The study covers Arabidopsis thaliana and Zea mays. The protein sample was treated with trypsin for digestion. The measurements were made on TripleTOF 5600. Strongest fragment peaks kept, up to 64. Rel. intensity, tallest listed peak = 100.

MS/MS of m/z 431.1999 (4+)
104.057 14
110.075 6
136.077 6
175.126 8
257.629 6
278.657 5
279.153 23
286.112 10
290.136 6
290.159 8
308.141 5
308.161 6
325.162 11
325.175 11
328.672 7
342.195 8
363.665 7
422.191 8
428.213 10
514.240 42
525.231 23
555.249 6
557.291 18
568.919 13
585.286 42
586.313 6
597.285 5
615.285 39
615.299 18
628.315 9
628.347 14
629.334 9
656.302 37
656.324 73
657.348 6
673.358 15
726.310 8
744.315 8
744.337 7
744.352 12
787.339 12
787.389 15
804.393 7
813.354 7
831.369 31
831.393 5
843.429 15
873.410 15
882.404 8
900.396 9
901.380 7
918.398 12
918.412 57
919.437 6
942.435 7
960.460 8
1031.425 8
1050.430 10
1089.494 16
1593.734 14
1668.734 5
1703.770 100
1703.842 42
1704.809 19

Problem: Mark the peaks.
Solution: {"y1 +R": 175.126, "y2 +D": 290.159, "y4 +SH": 514.240, "y4^2": 257.629, "y5 +T": 615.285, "y5^2": 308.141, "y6 +E": 744.337, "y7 +S": 831.369, "y8 +S": 918.398, "y9^2 +M": 525.231, "y14": 1593.734, "b3 +QGR": 342.195, "b6 +PYA": 673.358, "b7 +M": 804.393, "y5-H2O": 597.285, "y6-H2O": 726.310, "y6-H2O^2": 363.665, "y7-H2O": 813.354, "y8-H2O": 900.396, "y8-NH3": 901.380, "y9-H2O": 1031.425, "b3-NH3": 325.162, "b5-NH3": 585.286, "b6-NH3": 656.324, "b6-NH3^2": 328.672, "b7-NH3": 787.339, "b8-H2O": 873.410, "b9-H2O": 960.460, "b10-H2O": 1089.494, "immonium M": 104.057, "immonium H": 110.075, "immonium Y": 136.077}

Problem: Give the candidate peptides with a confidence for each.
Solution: QGRPYAMSSETSHDR, probability 0.99

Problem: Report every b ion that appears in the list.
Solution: b3, b6 and b7.

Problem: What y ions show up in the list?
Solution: y1, y2, y4, y5, y6, y7, y8, y9 and y14.